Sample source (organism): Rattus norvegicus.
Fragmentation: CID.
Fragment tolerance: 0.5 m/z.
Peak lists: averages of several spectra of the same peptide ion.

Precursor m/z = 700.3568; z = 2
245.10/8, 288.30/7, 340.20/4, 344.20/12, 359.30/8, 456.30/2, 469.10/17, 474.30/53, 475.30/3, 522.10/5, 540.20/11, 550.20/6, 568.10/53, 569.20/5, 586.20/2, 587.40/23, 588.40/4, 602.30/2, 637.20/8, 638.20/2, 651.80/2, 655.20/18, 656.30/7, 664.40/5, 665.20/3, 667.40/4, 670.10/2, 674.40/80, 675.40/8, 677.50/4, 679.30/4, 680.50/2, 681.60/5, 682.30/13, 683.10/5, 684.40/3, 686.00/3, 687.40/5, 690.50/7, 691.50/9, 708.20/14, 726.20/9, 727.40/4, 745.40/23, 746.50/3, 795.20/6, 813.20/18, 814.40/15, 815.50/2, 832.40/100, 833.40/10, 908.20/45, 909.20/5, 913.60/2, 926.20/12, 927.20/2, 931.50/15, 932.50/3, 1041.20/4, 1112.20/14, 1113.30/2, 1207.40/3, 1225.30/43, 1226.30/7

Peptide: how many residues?
Peptide length = 13 residues.

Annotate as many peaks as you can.
288.30 y2 | 359.30 y3 | 474.30 y4 | 587.40 y5 | 674.40 y6 | 745.40 y7 | 832.40 y8 | 931.50 y9 | 340.20 b3 | 469.10 b4 | 568.10 b5 | 655.20 b6 | 726.20 b7 | 813.20 b8 | 926.20 b9 | 1041.20 b10 | 1112.20 b11 | 1225.30 b12 | 456.30 y4-18 | 550.20 b5-18 | 637.20 b6-18 | 708.20 b7-18 | 795.20 b8-18 | 908.20 b9-18 | 1207.40 b12-18 | 540.20 a5 | 691.50 p-18^2+ | 475.30 y4 M+1 | 675.40 y6 M+1 | 746.50 y7 M+1 | 833.40 y8 M+1 | 927.20 b9 M+1 | 932.50 y9 M+1 | 1113.30 b11 M+1 | 1226.30 b12 M+1

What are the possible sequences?
Q(-17.03)LDEVSASIDALR
Confidence: 99%

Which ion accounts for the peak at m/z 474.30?
m/z 474.30 is identified as y4, representing the last 4 residues (DALR), charge 1+.

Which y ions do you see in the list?
y2, y3, y4, y5, y6, y7, y8 and y9.